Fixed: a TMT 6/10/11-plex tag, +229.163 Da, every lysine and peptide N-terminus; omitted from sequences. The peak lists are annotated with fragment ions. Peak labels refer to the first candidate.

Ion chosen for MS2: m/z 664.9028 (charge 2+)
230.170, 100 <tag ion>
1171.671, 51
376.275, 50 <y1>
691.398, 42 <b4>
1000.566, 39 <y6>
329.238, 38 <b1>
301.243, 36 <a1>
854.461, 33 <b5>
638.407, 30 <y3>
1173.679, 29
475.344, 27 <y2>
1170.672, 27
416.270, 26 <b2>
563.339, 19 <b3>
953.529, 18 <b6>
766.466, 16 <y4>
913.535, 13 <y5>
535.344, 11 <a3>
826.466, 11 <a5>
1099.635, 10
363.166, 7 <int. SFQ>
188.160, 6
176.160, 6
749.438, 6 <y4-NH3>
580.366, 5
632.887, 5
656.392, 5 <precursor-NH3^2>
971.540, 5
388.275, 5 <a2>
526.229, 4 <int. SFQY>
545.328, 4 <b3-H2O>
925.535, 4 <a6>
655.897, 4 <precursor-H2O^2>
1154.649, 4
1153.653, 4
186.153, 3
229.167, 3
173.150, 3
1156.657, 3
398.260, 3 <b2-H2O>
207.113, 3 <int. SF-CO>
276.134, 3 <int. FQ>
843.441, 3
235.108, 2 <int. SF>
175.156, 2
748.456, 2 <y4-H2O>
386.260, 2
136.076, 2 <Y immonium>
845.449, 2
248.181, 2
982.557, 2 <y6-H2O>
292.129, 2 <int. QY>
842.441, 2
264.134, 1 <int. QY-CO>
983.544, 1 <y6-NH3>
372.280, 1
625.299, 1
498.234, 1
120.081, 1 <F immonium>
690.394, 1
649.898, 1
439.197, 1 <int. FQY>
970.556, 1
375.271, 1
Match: VSFQYVK (99%)
PTMs: only the fixed ones | Molecular formula: C58[13C]8H103N11[15N]2O15 | Calculated monoisotopic mass: 1327.7906 Da | Bonds covered: 6 of 6 | Source protein: Glucosamine-6-phosphate deaminase (Gnpda, Q9VMP9) | Residues whose order the peaks leave open: none

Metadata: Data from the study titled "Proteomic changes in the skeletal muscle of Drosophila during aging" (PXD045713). Sample organism: Drosophila melanogaster. Experimental condition: run type: fraction series; strain: w1118; material: thorax (skeletal muscle), male; mixed conditions: age 1 week and 8 weeks; fraction: 10. Proteins were digested with trypsin. Fragment spectra were generated by HCD and measured on Orbitrap Fusion.